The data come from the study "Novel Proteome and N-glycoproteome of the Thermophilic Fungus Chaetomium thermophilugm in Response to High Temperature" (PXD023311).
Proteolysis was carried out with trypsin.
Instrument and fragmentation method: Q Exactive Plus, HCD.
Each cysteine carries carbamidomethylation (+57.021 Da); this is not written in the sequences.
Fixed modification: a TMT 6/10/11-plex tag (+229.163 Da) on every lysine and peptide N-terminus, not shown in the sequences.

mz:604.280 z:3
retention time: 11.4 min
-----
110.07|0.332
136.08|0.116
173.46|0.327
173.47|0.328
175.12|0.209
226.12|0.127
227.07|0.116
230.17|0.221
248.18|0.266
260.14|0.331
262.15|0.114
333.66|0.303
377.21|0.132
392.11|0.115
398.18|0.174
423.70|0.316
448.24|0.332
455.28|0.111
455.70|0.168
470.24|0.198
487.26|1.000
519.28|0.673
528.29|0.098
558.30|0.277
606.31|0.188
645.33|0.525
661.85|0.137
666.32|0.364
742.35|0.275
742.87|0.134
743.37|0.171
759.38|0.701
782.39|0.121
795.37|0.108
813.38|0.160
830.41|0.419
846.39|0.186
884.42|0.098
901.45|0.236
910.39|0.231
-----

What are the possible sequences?
M(ox)AAM(ox)EDAANSAPQSR
Probability: 0.99

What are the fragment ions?
y1 +R	175.12
y2 +S	262.15
y4 +PQ	487.26
y5 +A	558.30
y6 +S	645.33
y7 +N	759.38
y8 +A	830.41
y9 +A	901.45
b1 +M(ox)	377.21
b2 +A	448.24
b3 +A	519.28
b4 +M(ox)	666.32
b5 +E	795.37
b6 +D	910.39
y4-NH3	470.24
y7-NH3	742.35
y8-NH3	813.38
y9-NH3	884.42
b3-CH4SO	455.28
b6-CH4SO	846.39
internal PQ	226.12
internal M(ox)ED	392.11
intact tag	230.17

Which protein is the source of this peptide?
PH domain-containing protein (CTHT_0009680, G0S0E0, Chaetomium thermophilum), residues 541 to 555.

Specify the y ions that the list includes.
y1, y2, y4, y5, y6, y7, y8 and y9.

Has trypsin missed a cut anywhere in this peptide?
Zero.

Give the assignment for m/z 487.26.
What appears at m/z 487.26 is y4, namely the last 4 residues (PQSR), charge 1+.